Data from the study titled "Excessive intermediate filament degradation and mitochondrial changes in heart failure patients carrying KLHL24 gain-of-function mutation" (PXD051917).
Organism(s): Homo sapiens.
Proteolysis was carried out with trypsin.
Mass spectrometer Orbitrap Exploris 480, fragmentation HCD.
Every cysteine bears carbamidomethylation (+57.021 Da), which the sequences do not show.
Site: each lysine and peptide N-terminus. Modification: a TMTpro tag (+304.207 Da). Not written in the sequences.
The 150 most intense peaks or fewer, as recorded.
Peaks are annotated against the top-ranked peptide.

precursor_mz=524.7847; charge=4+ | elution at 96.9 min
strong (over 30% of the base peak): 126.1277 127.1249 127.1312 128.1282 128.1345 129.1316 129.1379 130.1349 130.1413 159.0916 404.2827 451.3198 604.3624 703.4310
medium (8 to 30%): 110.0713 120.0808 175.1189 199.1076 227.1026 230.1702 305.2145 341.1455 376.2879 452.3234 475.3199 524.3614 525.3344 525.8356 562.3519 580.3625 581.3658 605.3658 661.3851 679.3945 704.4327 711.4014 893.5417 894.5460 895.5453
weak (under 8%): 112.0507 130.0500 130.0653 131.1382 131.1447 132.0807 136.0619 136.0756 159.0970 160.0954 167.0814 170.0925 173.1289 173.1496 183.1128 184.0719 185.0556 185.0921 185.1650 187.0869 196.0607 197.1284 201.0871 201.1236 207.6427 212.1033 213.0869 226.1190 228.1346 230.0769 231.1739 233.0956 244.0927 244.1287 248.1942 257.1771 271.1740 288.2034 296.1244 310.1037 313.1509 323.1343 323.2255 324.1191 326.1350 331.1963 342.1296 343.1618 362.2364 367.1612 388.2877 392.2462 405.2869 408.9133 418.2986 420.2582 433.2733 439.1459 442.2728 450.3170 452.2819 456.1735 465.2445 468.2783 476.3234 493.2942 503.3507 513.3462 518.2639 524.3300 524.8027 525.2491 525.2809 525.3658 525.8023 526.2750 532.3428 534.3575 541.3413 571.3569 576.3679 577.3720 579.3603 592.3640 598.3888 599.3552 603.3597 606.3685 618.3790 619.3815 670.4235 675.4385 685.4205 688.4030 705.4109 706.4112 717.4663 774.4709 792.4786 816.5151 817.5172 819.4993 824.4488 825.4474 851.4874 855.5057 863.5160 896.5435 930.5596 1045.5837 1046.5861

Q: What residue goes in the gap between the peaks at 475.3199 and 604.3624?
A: The gap equals 129.0425 and corresponds to glutamate (E), which has a residue mass of 129.0426.

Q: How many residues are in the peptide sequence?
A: 13 residues long.

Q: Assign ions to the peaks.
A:
126.1277 → reporter
127.1249 → reporter
127.1312 → reporter
128.1282 → reporter
128.1345 → reporter
129.1316 → reporter
129.1379 → reporter
130.1349 → reporter
130.1413 → reporter
131.1382 → reporter
131.1447 → reporter
305.2145 → tag ion
323.1343 → internal PEN-18
324.1191 → internal DPE-18
341.1455 → internal PEN
342.1296 → internal DPE
343.1618 → internal LND
376.2879 → a1
404.2827 → b1
405.2869 → b1 13C
451.3198 → y1
452.3234 → y1 13C
456.1735 → internal NDPE
475.3199 → b2
476.3234 → b2 13C
562.3519 → y2-18
576.3679 → a3
577.3720 → a3 13C
580.3625 → y2
581.3658 → y2 13C
604.3624 → b3
605.3658 → b3 13C
606.3685 → b3 13C2
675.4385 → a4
685.4205 → b4-18
703.4310 → b4
704.4327 → b4 13C
711.4014 → y3
816.5151 → b5
817.5172 → b5 13C
825.4474 → y4
930.5596 → b6
1045.5837 → b7
1046.5861 → b7 13C

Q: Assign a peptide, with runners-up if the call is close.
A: VAEVLNDPENMEK
Estimated confidence: very high, 99%

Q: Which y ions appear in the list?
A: y1, y2, y3 and y4.

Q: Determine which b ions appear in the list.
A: b1, b2, b3, b4, b5, b6 and b7.